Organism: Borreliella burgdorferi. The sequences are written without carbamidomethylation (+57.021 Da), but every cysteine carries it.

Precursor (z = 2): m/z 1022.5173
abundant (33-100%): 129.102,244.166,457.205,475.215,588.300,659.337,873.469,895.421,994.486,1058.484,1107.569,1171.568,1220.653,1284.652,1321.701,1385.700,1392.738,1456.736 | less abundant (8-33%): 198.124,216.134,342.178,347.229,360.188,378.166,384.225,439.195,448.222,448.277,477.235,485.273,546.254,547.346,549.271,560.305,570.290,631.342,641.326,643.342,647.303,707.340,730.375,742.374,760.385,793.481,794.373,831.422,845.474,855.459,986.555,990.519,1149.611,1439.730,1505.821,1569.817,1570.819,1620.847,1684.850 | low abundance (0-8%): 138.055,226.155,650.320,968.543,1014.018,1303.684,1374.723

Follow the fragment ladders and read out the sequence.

The 2+ precursor ion, m/z 1022.5173, has neutral mass 2043.020 Da.

Reading from the C-terminal end, the y series starts at water plus a proton (19.018):
y2 244.166: +225.148 = possibly K + P
y4 448.222: +204.056 = possibly G + M(+15.99)
y5 549.271: +101.049 = T
y6 650.320: +101.049 = T
y7 707.340: +57.020 = G
y8 794.373: +87.033 = S
y9 895.421: +101.048 = T
y10 1058.484: +163.063 = Y
y11 1171.568: +113.084 = L/I
y12 1284.652: +113.084 = L/I
y13 1385.700: +101.048 = T
y14 1456.736: +71.036 = A
y15 1569.817: +113.081 = L/I
y16 1684.850: +115.033 = D
Beyond the last y ion, up to the whole peptide (MH+): 359.18 = an unassigned stretch

Beginning at a proton (1.007), read the b ions from the N-terminus:
b 360.188: +359.181 = an unassigned stretch
b 475.215: +115.027 = D
b 588.300: +113.085 = L/I
b 659.337: +71.037 = A
b 760.385: +101.048 = T
b 873.469: +113.084 = L/I
b 986.555: +113.086 = L/I
b 1149.611: +163.056 = Y

So far the sequence reads [359.181]DLATLLYTSGTT[204.056][225.148], with masses in place of the unread parts. I and L are not distinguished.

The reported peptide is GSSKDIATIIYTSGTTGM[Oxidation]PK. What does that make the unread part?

The gap of 359.181 is GSSK, calculated 359.180.
The gap of 204.056 is GM[Oxidation], calculated 204.057.
The gap of 225.148 is PK, calculated 225.148.
Its calculated mass is 2043.019 Da, and the precursor gives 2043.020.

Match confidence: 99%
Fragment ions: y1-H2O+ (129.102) | int SK-H2O (198.124) | int SK (216.134) | y2-H2O+ (226.155) | y2+ (244.166) | b4-H2O+ (342.178) | b4+ (360.188) | y4-CH4SO+ (384.225) | y4+ (448.222) | b5-H2O+ (457.205) | b5+ (475.215) | y5-CH4SO+ (485.273) | y5+ (549.271) | a6+ (560.305) | b6-H2O+ (570.290) | b6+ (588.300) | a7+ (631.342) | b7-H2O+ (641.326) | y7-CH4SO+ (643.342) | y6+ (650.320) | b7+ (659.337) | y7+ (707.340) | y8-CH4SO+ (730.375) | b8-H2O+ (742.374) | b8+ (760.385) | y8+ (794.373) | y9-CH4SO+ (831.422) | a9+ (845.474) | b9-H2O+ (855.459) | b9+ (873.469) | y9+ (895.421) | b10-H2O+ (968.543) | b10+ (986.555) | parent-CH4SO++ (990.519) | y10-CH4SO+ (994.486) | y10+ (1058.484) | y11-CH4SO+ (1107.569) | b11+ (1149.611) | y11+ (1171.568) | y12-CH4SO+ (1220.653) | y12+ (1284.652) | y13-CH4SO+ (1321.701) | y13+ (1385.700) | y14-CH4SO+ (1392.738) | y14+ (1456.736) | y15-CH4SO+ (1505.821) | y15+ (1569.817) | y15+ isotope (1570.819) | y16-CH4SO+ (1620.847) | y16+ (1684.850)